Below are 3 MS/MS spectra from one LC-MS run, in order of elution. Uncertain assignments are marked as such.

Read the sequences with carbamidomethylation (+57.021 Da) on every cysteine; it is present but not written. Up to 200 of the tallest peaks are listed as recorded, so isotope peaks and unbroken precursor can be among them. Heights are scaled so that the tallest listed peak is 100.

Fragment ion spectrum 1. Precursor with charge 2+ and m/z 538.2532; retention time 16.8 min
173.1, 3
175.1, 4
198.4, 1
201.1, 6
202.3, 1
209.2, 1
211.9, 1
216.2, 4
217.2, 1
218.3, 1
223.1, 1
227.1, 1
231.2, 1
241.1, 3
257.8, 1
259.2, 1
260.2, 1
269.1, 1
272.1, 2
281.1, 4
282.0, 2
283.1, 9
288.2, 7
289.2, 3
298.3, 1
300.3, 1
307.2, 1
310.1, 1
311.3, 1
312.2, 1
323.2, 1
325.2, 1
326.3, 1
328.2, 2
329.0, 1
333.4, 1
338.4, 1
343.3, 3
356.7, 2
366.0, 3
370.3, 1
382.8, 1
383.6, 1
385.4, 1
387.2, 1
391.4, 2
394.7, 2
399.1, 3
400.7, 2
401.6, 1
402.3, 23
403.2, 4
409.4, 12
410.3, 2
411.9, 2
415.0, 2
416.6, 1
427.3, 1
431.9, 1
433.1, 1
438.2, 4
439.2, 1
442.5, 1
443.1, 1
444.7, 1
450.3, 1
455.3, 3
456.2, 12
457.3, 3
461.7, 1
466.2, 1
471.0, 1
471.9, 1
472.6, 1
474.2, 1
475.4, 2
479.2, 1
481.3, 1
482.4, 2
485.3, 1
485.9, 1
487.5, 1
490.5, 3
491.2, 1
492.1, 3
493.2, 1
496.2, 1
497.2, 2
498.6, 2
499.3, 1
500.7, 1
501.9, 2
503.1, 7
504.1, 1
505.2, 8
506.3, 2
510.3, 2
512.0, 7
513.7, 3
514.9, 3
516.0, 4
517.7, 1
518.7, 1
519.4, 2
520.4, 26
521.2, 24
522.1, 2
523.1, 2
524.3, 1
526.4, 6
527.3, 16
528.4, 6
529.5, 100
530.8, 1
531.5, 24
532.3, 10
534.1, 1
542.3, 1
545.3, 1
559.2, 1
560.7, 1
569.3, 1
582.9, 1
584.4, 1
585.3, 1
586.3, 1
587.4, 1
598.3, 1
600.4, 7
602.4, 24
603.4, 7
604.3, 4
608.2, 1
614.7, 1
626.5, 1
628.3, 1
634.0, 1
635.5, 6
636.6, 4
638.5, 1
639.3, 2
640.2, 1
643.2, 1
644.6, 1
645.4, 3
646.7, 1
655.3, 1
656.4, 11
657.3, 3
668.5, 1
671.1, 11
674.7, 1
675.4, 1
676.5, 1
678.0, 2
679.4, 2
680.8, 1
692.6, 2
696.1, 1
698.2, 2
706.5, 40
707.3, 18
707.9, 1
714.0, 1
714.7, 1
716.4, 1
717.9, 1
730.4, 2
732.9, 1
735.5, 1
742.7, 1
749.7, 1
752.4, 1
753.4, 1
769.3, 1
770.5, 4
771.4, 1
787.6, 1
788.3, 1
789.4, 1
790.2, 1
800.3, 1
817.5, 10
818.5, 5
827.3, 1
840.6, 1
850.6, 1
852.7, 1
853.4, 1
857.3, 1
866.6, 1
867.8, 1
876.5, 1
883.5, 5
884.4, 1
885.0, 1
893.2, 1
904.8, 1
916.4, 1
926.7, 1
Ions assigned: y1 +R at 175.1, y2 +L at 288.2, y3 +N at 402.3, y4 +E at 531.5, y5 +A at 602.4, y7 +SQ at 817.5, y7^2 at 409.4, b2-H2O at 241.1, b4-H2O at 456.2, b5-H2O at 527.3, b6-H2O at 656.4, b8-H2O at 883.5, precursor-H2O^2 at 529.5, y3+i at 403.2, y4+i at 532.3, y5+i at 603.4, y7+i at 818.5, b8-H2O+i at 884.4
Suggested sequence: EESQAENLR
Confidence in the match: very high

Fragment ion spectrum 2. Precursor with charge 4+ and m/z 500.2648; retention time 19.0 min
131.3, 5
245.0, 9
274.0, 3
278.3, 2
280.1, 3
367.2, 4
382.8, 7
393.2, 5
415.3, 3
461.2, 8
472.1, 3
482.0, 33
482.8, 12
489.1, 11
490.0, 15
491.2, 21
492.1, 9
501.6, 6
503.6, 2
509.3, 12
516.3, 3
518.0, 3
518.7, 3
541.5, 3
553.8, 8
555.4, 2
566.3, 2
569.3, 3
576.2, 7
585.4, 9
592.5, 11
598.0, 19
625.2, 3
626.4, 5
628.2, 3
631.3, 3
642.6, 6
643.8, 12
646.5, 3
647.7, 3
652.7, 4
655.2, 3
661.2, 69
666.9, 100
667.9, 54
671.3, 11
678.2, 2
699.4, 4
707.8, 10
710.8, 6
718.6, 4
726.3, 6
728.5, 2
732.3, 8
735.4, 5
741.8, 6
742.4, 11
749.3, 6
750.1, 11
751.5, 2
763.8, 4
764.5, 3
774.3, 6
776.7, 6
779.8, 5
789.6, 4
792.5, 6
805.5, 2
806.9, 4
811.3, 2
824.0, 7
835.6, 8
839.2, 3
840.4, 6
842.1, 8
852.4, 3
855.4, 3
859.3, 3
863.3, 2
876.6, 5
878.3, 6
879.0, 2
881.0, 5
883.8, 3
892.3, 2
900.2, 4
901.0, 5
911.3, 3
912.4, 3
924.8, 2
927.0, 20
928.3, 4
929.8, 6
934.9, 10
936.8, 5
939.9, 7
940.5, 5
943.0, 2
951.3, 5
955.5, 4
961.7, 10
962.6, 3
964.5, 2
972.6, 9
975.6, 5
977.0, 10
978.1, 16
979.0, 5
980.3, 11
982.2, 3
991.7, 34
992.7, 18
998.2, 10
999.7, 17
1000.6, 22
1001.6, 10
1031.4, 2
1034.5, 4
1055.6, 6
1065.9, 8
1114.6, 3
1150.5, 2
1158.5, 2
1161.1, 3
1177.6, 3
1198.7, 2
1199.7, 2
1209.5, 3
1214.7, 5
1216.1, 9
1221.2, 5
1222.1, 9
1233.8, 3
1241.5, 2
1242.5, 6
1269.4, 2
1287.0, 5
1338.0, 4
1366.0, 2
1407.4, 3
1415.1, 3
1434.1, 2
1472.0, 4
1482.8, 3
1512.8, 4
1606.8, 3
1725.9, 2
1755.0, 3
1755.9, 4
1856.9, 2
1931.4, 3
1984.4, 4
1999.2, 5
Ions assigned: no assignments
Suggested sequence: unassigned

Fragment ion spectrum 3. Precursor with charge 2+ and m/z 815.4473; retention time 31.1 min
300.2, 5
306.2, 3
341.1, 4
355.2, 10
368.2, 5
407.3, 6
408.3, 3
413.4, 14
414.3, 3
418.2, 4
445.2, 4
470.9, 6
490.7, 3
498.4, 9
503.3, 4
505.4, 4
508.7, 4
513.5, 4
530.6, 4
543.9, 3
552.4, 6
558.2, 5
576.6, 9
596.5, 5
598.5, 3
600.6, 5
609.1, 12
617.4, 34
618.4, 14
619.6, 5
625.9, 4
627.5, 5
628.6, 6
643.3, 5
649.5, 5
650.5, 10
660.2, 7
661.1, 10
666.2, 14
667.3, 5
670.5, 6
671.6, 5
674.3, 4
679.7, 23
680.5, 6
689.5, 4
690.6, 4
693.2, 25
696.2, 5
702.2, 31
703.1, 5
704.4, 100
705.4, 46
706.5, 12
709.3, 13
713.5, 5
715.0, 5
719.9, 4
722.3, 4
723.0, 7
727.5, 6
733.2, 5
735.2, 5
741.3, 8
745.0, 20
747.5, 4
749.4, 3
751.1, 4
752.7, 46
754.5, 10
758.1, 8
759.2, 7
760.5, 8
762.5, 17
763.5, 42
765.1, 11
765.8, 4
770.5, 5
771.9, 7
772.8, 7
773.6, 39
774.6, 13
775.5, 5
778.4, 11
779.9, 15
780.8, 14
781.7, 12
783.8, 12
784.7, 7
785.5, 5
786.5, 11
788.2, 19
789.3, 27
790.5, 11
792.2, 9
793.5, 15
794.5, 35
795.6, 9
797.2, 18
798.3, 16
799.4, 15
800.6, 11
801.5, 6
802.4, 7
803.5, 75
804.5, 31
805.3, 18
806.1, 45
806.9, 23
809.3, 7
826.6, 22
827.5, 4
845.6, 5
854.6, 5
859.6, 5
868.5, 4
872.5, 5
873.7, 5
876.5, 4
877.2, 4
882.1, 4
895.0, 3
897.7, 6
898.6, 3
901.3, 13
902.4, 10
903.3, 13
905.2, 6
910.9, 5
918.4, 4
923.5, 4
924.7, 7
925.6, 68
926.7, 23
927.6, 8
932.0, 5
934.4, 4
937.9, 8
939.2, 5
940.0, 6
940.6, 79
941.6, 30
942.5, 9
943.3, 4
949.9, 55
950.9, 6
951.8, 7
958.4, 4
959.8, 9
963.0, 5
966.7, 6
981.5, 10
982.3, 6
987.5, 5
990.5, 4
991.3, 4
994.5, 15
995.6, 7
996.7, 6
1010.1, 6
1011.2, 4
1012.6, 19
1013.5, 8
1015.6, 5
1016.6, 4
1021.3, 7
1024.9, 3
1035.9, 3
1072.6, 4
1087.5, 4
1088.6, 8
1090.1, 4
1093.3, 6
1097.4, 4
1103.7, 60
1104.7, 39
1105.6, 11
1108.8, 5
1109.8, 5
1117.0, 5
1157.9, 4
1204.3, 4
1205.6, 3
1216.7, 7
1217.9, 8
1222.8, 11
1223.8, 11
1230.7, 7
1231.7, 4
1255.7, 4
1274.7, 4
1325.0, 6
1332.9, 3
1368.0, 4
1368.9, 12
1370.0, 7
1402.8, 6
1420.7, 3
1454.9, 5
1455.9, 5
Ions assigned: no assignments
Suggested sequence: no peptide assigned

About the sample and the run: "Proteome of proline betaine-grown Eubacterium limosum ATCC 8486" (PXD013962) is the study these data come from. Source species: Eubacterium limosum. Experimental condition: strain: ATCC 8486; material: cells; medium: defined medium with 50 mM proline betaine; treatment: growth substrate proline betaine. The protein sample was treated with trypsin for digestion. Measurements were performed with Orbitrap Fusion as the instrument. The fragment scans are low resolution (about ±0.5 m/z).